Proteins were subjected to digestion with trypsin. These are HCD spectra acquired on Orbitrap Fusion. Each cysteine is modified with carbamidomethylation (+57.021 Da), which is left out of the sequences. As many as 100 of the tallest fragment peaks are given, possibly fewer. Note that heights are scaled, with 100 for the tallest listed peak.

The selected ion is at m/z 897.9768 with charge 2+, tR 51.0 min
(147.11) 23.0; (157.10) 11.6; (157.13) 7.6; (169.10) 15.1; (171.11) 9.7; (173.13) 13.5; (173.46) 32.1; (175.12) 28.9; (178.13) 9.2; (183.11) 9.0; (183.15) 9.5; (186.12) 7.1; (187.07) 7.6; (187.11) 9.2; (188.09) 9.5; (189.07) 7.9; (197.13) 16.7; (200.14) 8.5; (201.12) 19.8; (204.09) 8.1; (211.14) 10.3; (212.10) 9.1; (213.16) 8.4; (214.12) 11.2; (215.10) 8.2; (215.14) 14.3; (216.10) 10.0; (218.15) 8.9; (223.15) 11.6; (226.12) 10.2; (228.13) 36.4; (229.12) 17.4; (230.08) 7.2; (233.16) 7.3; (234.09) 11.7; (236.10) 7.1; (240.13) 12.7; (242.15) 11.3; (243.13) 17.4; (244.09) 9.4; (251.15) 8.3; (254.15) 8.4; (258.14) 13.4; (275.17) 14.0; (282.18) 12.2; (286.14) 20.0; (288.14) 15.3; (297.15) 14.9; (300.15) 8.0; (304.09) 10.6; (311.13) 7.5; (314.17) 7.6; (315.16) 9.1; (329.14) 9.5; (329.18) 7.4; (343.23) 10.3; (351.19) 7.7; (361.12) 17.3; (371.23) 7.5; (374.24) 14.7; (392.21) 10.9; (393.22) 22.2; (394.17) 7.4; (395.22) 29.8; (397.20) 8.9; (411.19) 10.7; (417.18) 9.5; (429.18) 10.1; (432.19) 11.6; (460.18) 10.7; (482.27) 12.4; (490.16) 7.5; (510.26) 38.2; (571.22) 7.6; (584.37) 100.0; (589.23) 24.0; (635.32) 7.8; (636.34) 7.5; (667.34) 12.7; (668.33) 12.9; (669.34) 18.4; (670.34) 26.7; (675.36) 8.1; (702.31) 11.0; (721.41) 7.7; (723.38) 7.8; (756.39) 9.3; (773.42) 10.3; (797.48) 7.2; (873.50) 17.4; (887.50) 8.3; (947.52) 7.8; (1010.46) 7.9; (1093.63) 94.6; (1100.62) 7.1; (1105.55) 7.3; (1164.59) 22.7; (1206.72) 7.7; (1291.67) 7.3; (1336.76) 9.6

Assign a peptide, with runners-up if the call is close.
GDMGVEIPAQNVPIVQK
Certainty: 99%

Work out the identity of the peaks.
147.11 y1 | 258.14 y2-17 | 275.17 y2 | 282.18 internal IPA | 286.14 internal GVE | 288.14 internal MGV | 297.15 internal PAQ | 304.09 b3 | 361.12 b4 | 374.24 y3 | 411.19 internal PAQN | 417.18 internal MGVE | 432.19 a5 | 460.18 b5 | 510.26 internal PAQNV | 571.22 b6-18 | 584.37 y5 | 589.23 b6 | 702.31 b7 | 797.48 y7 | 1093.63 y10 | 1206.72 y11

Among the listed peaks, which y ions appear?
y1, y2, y3, y5, y7, y10 and y11.